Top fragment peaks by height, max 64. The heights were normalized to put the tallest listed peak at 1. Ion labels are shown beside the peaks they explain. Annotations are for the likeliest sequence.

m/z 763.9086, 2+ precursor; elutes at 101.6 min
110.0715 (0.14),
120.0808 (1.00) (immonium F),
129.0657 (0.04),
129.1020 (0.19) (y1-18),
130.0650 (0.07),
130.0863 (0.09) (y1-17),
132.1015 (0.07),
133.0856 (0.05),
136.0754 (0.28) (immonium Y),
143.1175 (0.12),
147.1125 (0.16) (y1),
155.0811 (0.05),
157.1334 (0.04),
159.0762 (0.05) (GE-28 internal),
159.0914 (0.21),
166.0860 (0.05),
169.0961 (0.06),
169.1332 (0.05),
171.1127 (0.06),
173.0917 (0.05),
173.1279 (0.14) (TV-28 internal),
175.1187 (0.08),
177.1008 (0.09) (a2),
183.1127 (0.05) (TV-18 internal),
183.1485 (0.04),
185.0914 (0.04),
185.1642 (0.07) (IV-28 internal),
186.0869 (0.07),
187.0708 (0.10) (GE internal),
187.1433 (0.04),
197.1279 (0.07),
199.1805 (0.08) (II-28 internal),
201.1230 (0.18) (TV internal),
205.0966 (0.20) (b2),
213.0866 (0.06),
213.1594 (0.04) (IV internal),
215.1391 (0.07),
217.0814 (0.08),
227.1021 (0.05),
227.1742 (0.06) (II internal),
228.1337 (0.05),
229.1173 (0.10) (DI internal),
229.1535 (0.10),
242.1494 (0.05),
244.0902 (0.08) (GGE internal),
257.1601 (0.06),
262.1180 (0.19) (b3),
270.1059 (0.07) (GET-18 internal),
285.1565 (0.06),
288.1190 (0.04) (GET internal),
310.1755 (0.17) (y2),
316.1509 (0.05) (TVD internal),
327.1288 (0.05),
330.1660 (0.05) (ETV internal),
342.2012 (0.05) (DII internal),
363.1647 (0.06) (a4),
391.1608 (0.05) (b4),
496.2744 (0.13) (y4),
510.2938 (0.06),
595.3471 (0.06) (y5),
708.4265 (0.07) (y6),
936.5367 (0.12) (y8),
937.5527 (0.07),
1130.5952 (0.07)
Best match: FGGETVDIIVSVYK
Confidence in the match: firm
Other candidates: nothing close
Modified residues: none
Monoisotopic mass: 1525.8028 Da
Precursor mass error: -0.1 ppm
Share of listed intensity explained: 65%
Species: Danio rerio
Observed mass: 1525.803 Da
Stretches of unproven order: F1-G2, T5-V6, D7-I8, S11-V12

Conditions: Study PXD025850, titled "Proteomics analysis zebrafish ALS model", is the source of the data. The sample material stems from Danio rerio. Sample details: material: whole larvae; time: 6 days post fertilization. The proteins had been digested by trypsin. Instrument of acquisition: Q Exactive.